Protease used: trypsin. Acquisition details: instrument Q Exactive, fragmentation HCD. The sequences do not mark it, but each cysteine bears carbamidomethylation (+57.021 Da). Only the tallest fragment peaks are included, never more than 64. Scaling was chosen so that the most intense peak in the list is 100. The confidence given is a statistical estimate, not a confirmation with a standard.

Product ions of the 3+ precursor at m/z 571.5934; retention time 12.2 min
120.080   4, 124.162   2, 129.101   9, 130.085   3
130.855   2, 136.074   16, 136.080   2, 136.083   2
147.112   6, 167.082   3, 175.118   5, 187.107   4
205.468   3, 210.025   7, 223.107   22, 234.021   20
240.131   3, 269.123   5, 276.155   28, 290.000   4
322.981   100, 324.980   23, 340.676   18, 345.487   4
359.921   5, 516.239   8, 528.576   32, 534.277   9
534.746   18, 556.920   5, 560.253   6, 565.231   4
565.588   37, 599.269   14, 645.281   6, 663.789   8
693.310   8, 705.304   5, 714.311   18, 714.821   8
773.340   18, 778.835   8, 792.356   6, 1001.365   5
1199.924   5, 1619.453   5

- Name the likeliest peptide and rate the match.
  ERTEEQMEEYRGR [near certain]

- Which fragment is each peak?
  * 565.588 = prec-18(3+)
* 528.576 = y12(3+)
* 276.155 = y4(2+)
* 340.676 = y5(2+)
* 534.746 = y8(2+)
* 714.311 = y11(2+)
* 773.340 = b6
* 136.074 = immonium Y
* 599.269 = y9(2+)
* 534.277 = y4-17
* 663.789 = y10(2+)
* 516.239 = b4
* 645.281 = b5
* 792.356 = y12(2+)
* 175.118 = y1
* 705.304 = y11-18(2+)
* 269.123 = b2-17